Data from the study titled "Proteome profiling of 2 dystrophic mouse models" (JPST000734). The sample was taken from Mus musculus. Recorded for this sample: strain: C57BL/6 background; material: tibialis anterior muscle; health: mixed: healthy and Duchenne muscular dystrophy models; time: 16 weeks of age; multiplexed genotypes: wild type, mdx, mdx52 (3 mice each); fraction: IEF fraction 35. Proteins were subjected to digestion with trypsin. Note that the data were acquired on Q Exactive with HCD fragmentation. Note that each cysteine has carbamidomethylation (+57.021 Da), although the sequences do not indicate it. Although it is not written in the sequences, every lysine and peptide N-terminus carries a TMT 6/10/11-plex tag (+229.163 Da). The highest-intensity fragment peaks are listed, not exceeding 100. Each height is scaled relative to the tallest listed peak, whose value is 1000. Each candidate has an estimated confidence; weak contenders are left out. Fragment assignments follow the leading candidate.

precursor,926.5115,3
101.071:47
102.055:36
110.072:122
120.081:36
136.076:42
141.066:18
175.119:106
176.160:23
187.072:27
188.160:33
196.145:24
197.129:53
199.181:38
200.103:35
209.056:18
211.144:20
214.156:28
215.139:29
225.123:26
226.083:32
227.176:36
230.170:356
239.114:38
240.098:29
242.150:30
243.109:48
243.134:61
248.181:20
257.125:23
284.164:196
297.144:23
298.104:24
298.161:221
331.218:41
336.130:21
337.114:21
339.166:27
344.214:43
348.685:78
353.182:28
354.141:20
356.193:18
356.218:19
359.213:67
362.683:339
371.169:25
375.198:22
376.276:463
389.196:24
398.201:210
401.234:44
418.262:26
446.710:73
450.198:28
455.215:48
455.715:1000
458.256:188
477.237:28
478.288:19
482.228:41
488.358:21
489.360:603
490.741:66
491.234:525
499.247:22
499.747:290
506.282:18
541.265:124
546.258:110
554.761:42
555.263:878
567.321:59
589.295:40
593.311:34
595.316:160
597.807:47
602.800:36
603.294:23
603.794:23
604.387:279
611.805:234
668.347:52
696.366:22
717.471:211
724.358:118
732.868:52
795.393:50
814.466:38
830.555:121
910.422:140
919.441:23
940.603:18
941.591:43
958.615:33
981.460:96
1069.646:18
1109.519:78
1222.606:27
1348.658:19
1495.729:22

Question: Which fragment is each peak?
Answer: 376.276 y1, 489.360 y2, 604.387 y3, 717.471 y4, 830.555 y5, 958.615 y6, 344.214 b1, 401.234 b2, 458.256 b3, 595.316 b4, 298.161 b4^2, 724.358 b5, 362.683 b5^2, 795.393 b6, 398.201 b6^2, 910.422 b7, 455.715 b7^2, 981.460 b8, 491.234 b8^2, 1109.519 b9, 555.263 b9^2, 1222.606 b10, 611.805 b10^2, 668.347 b11^2, 732.868 b12^2, 940.603 y6-18, 941.591 y6-17, 1069.646 y7-17, 389.196 b6-18^2, 446.710 b7-18^2, 482.228 b8-18^2, 546.258 b9-18^2, 602.800 b10-18^2, 603.294 b10-17^2, 567.321 a4, 696.366 a5, 187.072 int AD, 199.181 int IL-28, 200.103 int AQ, 214.156 int QI-28, 215.139 int LE-28, 225.123 int LE-18, 227.176 int IL, 242.150 int QI, 243.109 int NQ, 243.134 int LE, 257.125 int QQ, 356.193 int LNQ, 356.218 int ILE, 371.169 int NQQ, 101.071 imm. Q, 102.055 imm. E, 110.072 imm. H, 230.170 tag ion, 603.794 b10-17^2+i

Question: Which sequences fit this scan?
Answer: NGGHEADAQILELNQQLLDLK, 0.99
Likely also present: EFSYYNSFLIADR, 2+, precursor 927.47. Ions: 175.119 y1, 506.282 b2, 593.311 b3, 919.441 b5, 1348.658 y11, 1495.729 y12